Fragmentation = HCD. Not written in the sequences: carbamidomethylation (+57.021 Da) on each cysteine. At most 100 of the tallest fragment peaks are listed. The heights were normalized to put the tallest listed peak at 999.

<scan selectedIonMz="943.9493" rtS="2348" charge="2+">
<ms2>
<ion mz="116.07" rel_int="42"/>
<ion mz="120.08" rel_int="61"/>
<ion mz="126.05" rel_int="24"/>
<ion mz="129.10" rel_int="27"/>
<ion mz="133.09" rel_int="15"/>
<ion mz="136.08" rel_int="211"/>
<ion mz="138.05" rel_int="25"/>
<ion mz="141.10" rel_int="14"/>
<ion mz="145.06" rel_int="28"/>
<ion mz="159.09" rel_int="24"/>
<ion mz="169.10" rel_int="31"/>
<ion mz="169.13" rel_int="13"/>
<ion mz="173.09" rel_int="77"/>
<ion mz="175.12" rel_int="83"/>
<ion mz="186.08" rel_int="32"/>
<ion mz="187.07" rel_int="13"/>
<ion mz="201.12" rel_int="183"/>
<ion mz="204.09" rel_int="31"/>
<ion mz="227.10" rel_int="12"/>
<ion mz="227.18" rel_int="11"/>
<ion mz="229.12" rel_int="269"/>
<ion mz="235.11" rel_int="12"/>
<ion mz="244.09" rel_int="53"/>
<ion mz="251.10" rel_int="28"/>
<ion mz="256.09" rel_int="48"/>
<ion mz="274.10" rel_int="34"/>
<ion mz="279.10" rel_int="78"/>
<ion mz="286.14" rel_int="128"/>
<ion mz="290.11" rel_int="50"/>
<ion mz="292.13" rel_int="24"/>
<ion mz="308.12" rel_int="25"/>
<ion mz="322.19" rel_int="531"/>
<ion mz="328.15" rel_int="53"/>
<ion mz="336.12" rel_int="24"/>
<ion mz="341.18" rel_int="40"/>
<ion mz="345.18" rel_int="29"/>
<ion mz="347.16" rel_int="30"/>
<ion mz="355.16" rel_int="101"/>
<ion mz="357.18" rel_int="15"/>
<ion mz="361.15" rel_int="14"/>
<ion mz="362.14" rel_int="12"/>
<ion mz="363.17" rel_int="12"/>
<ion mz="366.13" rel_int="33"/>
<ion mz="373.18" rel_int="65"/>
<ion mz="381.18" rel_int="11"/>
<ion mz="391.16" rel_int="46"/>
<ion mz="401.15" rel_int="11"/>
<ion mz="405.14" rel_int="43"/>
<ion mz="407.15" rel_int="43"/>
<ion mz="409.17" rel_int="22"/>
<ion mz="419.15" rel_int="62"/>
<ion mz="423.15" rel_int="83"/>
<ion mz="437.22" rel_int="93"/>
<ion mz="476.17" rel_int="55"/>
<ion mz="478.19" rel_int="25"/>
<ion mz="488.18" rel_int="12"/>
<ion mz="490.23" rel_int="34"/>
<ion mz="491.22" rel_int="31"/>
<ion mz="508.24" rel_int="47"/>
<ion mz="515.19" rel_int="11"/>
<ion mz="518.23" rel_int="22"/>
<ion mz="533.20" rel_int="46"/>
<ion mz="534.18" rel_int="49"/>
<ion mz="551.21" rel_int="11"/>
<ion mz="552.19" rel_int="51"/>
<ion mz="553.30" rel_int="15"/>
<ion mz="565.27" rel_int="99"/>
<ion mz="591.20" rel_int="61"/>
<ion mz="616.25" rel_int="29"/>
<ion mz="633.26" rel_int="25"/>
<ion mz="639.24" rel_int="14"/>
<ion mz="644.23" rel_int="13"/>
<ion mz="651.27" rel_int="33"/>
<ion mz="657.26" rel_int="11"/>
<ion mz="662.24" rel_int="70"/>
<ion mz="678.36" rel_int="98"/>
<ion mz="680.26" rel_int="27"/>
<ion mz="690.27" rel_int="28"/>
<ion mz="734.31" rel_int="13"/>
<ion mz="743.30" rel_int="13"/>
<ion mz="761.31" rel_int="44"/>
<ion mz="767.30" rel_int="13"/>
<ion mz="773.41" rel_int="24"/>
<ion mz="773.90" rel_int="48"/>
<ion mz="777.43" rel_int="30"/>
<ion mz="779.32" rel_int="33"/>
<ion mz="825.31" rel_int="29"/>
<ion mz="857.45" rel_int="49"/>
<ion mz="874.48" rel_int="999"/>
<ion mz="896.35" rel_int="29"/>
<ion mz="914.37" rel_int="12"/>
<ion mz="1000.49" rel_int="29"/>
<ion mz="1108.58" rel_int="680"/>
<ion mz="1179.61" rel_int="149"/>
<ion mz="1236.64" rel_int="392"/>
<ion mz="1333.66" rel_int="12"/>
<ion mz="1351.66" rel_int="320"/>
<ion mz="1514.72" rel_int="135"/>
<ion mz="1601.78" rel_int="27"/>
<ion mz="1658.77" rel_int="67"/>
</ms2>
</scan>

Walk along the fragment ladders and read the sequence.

The precursor has m/z 943.9493 and charge 2+, which gives a neutral mass of 1885.884 Da.

Reading the y ions from the C-terminus, with water plus a proton (19.018) as the start:
y1 175.12: +156.10 = R
y2 322.19: +147.07 = F
y3 437.22: +115.03 = D
y4 565.27: +128.05 = Q
y5 678.36: +113.09 = L/I
y6 777.43: +99.07 = V
y7 874.48: +97.05 = P
y9 1108.58: +234.10 = possibly A + Y, or F + S, or H + P
y10 1179.61: +71.03 = A
y11 1236.64: +57.03 = G
y12 1351.66: +115.02 = D
y13 1514.72: +163.06 = Y
y15 1658.77: +144.05 = possibly G + S
Between the last y ion and the whole peptide (MH+): 228.12 = possibly D + L/I, or E + V

b series, N-terminal residue first, counted from a proton (1.007):
b2 229.12: +228.11 = possibly D + L/I, or E + V, or M + P
b3 286.14: +57.02 = G
b4 373.18: +87.04 = S
b6 651.27: +278.09 = possibly D + Y, or F + M, or M + M(+15.99)
b ion 779.32: +128.05 = possibly Q, or A + G

These singly charged ions give only part of the sequence: (228.11 Da)GSYDGA(234.10 Da)PVLQDFR. I and L are not distinguished.

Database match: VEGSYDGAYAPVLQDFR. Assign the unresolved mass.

VE accounts for the 228.11 gap (calc. 228.111).
YA accounts for the 234.10 gap (calc. 234.100).
Whole peptide: calculated 1885.885 Da, measured 1885.884.

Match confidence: 99%
Marked peaks: y1 = 175.12 | y2 = 322.19 | y3 = 437.22 | y4 = 565.27 | y5 = 678.36 | y6 = 777.43 | y7 = 874.48 | y9 = 1108.58 | y10 = 1179.61 | y11 = 1236.64 | y12 = 1351.66 | y13 = 1514.72 | y14 = 1601.78 | y15 = 1658.77 | b2 = 229.12 | b3 = 286.14 | b4 = 373.18 | b6 = 651.27 | b8 = 779.32 | y7-NH3 = 857.45 | y12-H2O = 1333.66 | b4-H2O = 355.16 | b5-H2O = 518.23 | b6-H2O = 633.26 | b7-H2O = 690.27 | b8-H2O = 761.31 | a2 = 201.12 | a4 = 345.18 | internal AP-CO = 141.10 | internal GS = 145.06 | internal AP = 169.10 | internal EG = 187.07 | internal AY = 235.11 | internal QD = 244.09 | internal SY = 251.10 | internal EGS-H2O = 256.09 | internal EGS = 274.10 | internal YD = 279.10 | internal GSY-H2O = 290.11 | internal GAY = 292.13 | internal GSY = 308.12 | internal YDG = 336.12 | internal LQD = 357.18 | internal GAYA = 363.17 | internal SYD = 366.13 | internal QDF = 391.16 | internal GSYD = 423.15 | F immonium = 120.08 | Y immonium = 136.08